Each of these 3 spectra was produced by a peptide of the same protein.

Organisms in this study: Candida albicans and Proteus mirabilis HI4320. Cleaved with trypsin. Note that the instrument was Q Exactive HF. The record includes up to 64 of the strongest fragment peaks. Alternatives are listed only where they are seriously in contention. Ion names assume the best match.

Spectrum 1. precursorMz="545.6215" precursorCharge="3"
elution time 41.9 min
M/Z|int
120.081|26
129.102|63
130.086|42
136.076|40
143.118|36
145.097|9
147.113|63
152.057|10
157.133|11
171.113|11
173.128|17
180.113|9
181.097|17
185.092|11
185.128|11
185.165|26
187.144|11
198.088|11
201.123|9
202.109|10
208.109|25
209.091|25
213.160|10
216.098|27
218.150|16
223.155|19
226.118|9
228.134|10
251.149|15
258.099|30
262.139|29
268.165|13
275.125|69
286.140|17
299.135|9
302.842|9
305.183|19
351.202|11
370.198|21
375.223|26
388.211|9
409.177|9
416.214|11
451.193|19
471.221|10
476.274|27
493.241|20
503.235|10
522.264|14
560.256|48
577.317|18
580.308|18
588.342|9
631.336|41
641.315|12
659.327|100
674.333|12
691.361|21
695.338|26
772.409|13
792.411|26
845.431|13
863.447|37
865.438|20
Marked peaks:
m/z 147.113: y1 +K
m/z 262.139: y2 +D
m/z 375.223: y3 +L
m/z 476.274: y4 +T
m/z 577.317: y5 +T
m/z 691.361: y6 +N
m/z 792.411: y7 +T
m/z 863.447: y8 +A
m/z 275.125: b2 +HH
m/z 388.211: b3 +I
m/z 503.235: b4 +D
m/z 560.256: b5 +G
m/z 659.327: b6 +V
m/z 772.409: b7 +I
m/z 129.102: y1-H2O
m/z 130.086: y1-NH3
m/z 674.333: y6-NH3
m/z 845.431: y8-H2O
m/z 370.198: b3-H2O
m/z 641.315: b6-H2O
m/z 631.336: a6
m/z 157.133: internal IA-CO
m/z 185.128: internal IA
m/z 185.165: internal VI-CO
m/z 198.088: internal TN-H2O
m/z 213.160: internal VI
m/z 216.098: internal TN
m/z 223.155: internal HI-CO
m/z 251.149: internal HI
m/z 286.140: internal IDG
Rank 1: HHIDGVIATNTTLDK - 99%

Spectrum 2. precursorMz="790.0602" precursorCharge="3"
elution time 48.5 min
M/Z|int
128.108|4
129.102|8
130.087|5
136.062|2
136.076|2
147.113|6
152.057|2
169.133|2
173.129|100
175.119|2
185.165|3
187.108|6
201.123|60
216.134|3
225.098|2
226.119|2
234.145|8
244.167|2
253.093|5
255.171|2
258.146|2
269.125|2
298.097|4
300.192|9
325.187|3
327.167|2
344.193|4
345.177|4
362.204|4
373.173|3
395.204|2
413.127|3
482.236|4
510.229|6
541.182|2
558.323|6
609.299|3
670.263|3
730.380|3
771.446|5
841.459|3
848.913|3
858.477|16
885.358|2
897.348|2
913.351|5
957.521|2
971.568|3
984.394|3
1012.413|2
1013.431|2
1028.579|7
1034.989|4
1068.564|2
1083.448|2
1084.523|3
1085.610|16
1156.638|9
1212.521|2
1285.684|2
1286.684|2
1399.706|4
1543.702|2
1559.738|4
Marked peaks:
m/z 147.113: y1 +K
m/z 234.145: y2 +S
m/z 362.204: y3 +Q
m/z 558.323: y5 +PV
m/z 771.446: y7 +GR
m/z 858.477: y8 +S
m/z 971.568: y9 +L
m/z 1028.579: y10 +G
m/z 1085.610: y11 +G
m/z 1156.638: y12 +A
m/z 1285.684: y13 +E
m/z 1399.706: y14 +N
m/z 1559.738: y15 +C(+57.02)
m/z 848.913: y16 2+ +H
m/z 1034.989: y20 2+
m/z 1084.523: y21 2+ +V
m/z 201.123: b2 +SL
m/z 300.192: b3 +V
m/z 1212.521: b11
m/z 129.102: y1-H2O
m/z 130.087: y1-NH3
m/z 216.134: y2-H2O
m/z 344.193: y3-H2O
m/z 345.177: y3-NH3
m/z 841.459: y8-NH3
m/z 1068.564: y11-NH3
m/z 173.129: a2
m/z 187.108: internal VS
m/z 225.098: internal DH-CO
m/z 253.093: internal DH
m/z 258.146: internal SGL
m/z 298.097: internal HC(+57.02)
m/z 325.187: internal PVQ
m/z 373.173: internal SGLD
m/z 541.182: internal HC(+57.02)NE
m/z 1286.684: y13 isotope
Rank 1: SLVSGLDHC(+57.02)NEAGGLSGRPVQSK - 99%

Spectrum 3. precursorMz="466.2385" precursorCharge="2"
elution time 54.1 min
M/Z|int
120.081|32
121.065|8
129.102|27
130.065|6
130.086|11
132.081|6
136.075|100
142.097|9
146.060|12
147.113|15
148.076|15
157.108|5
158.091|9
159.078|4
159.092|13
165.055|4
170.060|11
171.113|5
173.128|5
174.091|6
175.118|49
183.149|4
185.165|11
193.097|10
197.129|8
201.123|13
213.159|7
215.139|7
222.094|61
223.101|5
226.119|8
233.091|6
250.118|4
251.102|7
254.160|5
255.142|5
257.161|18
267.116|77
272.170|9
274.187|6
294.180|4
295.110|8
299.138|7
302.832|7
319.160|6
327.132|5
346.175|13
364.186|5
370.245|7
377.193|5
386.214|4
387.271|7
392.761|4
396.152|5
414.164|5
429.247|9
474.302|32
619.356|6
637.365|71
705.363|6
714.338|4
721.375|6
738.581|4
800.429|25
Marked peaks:
m/z 175.118: y1 +R
m/z 274.187: y2 +V
m/z 387.271: y3 +L
m/z 474.302: y4 +S
m/z 637.365: y5 +Y
m/z 800.429: y6 +Y
m/z 295.110: b2 +MY
m/z 157.108: y1-H2O
m/z 158.091: y1-NH3
m/z 257.161: y2-NH3
m/z 370.245: y3-NH3
m/z 619.356: y5-H2O
m/z 267.116: a2
m/z 173.128: internal SL-CO
m/z 185.165: internal LV-CO
m/z 201.123: internal SL
m/z 213.159: internal LV
m/z 233.091: internal YS-H2O
m/z 251.102: internal YS
m/z 299.138: internal YY-CO
m/z 327.132: internal YY
m/z 346.175: internal YSL-H2O
m/z 364.186: internal YSL
m/z 396.152: internal YYS-H2O
m/z 414.164: internal YYS
m/z 136.075: imm(Y)
Rank 1: MYYSLVR - 99%

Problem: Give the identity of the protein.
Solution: Dihydroorotate dehydrogenase (quinone) (pyrD, B4EVC3, Proteus mirabilis).

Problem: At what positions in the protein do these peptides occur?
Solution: MYYSLVR (1-7), HHIDGVIATNTTLDK (237-251), SLVSGLDHCNEAGGLSGRPVQSK (252-274).

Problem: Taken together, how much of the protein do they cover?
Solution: 13% coverage, from 45 of 336 residues.